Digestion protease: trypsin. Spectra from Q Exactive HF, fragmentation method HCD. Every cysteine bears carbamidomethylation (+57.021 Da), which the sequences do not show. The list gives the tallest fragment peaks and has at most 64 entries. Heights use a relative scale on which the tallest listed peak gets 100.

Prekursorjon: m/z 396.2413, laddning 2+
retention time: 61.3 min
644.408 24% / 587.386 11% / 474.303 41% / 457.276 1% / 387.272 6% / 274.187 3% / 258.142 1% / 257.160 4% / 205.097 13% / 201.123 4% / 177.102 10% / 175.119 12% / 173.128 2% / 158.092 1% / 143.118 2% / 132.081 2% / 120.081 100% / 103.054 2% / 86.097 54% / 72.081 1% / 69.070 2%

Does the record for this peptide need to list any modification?
No modification to report.

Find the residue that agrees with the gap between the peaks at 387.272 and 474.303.
Difference 87.031, in line with serine (S) (residue mass 87.032).

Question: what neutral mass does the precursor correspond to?
790.468 Da, the result of (m/z minus 1.00728) times 2.

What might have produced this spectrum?
FGISLVR
How sure: high, 99%
Other contenders: n/a

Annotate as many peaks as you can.
immonium V (72.081), immonium L/I (86.097), immonium F (120.081), y1-NH3 (158.092), internal IS-CO (173.128), y1 (175.119), a2 (177.102), internal IS (201.123), b2 (205.097), y2-NH3 (257.160), internal GIS (258.142), y2 (274.187), y3 (387.272), y4-NH3 (457.276), y4 (474.303), y5 (587.386), y6 (644.408)

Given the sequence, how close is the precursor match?
Referenced to the computed m/z of 396.2423, the error is -2.6 ppm.

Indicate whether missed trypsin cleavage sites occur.
Zero.